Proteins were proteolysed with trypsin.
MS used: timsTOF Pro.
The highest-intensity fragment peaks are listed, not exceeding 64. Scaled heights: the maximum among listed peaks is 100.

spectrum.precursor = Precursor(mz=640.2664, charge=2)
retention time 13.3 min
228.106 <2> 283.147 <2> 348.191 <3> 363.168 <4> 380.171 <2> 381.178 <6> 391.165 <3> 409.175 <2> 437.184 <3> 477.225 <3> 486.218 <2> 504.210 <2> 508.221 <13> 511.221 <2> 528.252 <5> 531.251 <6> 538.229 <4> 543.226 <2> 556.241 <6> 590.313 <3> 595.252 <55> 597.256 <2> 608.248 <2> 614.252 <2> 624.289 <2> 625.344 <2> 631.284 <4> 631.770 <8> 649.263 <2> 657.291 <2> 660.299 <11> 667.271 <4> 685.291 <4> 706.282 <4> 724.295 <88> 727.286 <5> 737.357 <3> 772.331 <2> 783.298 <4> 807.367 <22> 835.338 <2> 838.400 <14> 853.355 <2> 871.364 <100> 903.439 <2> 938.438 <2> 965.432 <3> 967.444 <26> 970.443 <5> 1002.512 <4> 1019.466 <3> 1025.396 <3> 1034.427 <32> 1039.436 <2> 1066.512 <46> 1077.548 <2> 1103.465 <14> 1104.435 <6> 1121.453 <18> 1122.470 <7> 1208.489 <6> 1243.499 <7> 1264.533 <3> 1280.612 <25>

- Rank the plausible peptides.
  ASSYFESAM(ox)DR
ID confidence: very high, 99%

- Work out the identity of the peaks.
  437.184 = y3, 508.221 = y4, 595.252 = y5, 724.295 = y6, 871.364 = y7, 1034.427 = y8, 1121.453 = y9, 1208.489 = y10, 409.175 = b4, 556.241 = b5, 685.291 = b6, 531.251 = y5-CH4SO, 660.299 = y6-CH4SO, 706.282 = y6-H2O, 807.367 = y7-CH4SO, 853.355 = y7-H2O, 1103.465 = y9-H2O, 1104.435 = y9-NH3, 391.165 = b4-H2O, 538.229 = b5-H2O, 667.271 = b6-H2O, 381.178 = a4, 657.291 = a6
Probably mixed in: NVVETM(ox)LESNK, 2+, precursor 640.32. Ions: 348.191 = y3, 590.313 = y5, 737.357 = y6, 838.400 = y7, 967.444 = y8, 1066.512 = y9